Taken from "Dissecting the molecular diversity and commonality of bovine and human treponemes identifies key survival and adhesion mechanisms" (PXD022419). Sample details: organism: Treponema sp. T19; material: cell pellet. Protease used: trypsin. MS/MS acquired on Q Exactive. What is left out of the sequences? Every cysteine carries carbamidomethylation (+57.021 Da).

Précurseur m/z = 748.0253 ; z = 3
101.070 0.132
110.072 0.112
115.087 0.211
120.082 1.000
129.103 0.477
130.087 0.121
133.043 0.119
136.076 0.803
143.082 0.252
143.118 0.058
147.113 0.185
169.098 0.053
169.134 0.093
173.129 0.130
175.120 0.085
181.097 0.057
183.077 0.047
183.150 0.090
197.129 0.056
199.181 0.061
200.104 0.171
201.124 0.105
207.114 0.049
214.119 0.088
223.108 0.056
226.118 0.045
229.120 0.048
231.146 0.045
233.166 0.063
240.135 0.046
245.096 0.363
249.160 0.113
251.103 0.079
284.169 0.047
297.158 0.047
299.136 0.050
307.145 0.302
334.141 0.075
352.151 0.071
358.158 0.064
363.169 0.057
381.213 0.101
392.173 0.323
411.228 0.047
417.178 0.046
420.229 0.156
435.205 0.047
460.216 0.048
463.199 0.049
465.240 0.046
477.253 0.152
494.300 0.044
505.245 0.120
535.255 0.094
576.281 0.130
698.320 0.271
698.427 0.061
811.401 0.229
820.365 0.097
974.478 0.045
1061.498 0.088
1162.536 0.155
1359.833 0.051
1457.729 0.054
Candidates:
- AAAQYAPM(ox)FITSYLYDLCK | 0.99
Chemical formula: C103H152N22O30S2
Theoretical neutral mass: 2241.0486 Da
Stretches of unproven order: Q4-Y5, P7-M8, F9-I10
Labelled peaks: 101.070 is immonium Q, 115.087 is a2, 120.082 is immonium F, 129.103 is y1-H2O, 130.087 is y1-NH3, 133.043 is immonium C(cam), 136.076 is immonium Y, 143.082 is b2, 147.113 is y1, 169.098 is int. AP, 200.104 is int. AQ, 201.124 is int. DL-CO, 214.119 is b3, 223.108 is int. SY-CO, 229.120 is int. DL, 245.096 is int. PM(ox), 251.103 is int. SY, 307.145 is y2, 334.141 is int. TSY-H2O, 352.151 is int. TSY, 363.169 is int. AQY, 420.229 is y3, 463.199 is int. APM(ox)F, 505.245 is b5, 535.255 is y4, 576.281 is b6, 698.320 is y5, 811.401 is y6, 820.365 is b8, 974.478 is y7, 1061.498 is y8, 1162.536 is y9